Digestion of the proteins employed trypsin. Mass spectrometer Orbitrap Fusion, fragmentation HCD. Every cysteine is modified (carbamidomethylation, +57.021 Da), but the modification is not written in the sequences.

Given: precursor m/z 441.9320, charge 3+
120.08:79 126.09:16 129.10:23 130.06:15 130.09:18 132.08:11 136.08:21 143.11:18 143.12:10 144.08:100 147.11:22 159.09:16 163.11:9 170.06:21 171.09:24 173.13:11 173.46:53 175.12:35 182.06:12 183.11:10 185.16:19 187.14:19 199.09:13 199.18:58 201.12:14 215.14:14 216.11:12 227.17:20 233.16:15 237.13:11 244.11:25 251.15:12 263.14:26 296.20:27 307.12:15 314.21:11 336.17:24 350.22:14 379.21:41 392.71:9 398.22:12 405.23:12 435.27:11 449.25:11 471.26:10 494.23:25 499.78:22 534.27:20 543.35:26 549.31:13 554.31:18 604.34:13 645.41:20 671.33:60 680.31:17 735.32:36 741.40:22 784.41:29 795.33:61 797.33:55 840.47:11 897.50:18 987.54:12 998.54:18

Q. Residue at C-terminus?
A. R (arginine).

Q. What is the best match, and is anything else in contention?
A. ILVTLLHEMVR
Chance of being right: 99%
Other contenders: -

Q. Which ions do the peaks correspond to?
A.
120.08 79 unknown
126.09 16 unknown
129.10 23 unknown
130.06 15 unknown
130.09 18 unknown
132.08 11 unknown
136.08 21 unknown
143.11 18 unknown
143.12 10 unknown
144.08 100 unknown
147.11 22 unknown
159.09 16 unknown
163.11 9 unknown
170.06 21 unknown
171.09 24 unknown
173.13 11 unknown
173.46 53 unknown
175.12 35 y1
182.06 12 unknown
183.11 10 unknown
185.16 19 unknown
187.14 19 unknown
199.09 13 unknown
199.18 58 a2
201.12 14 unknown
215.14 14 unknown
216.11 12 unknown
227.17 20 b2
233.16 15 unknown
237.13 11 unknown
244.11 25 unknown
251.15 12 unknown
263.14 26 unknown
296.20 27 internal-LVT-18
307.12 15 unknown
314.21 11 internal-LVT
336.17 24 y5^2+
350.22 14 unknown
379.21 41 unknown
392.71 9 y6^2+
398.22 12 unknown
405.23 12 y3
435.27 11 unknown
449.25 11 y7^2+
471.26 10 unknown
494.23 25 unknown
499.78 22 y8^2+
534.27 20 y4
543.35 26 unknown
549.31 13 y9^2+
554.31 18 unknown
604.34 13 unknown
645.41 20 unknown
671.33 60 y5
680.31 17 unknown
735.32 36 unknown
741.40 22 unknown
784.41 29 y6
795.33 61 unknown
797.33 55 unknown
840.47 11 unknown
897.50 18 y7
987.54 12 unknown
998.54 18 y8

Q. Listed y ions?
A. y1, y3, y4, y5, y6, y7, y8 and y9.

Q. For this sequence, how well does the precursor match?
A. Compared with the calculated m/z (441.9321), the error amounts to -0.2 ppm.

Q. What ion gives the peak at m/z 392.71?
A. The peak at m/z 392.71 is the ion y6^2+, which here means the last 6 residues (LHEMVR), charge 2+.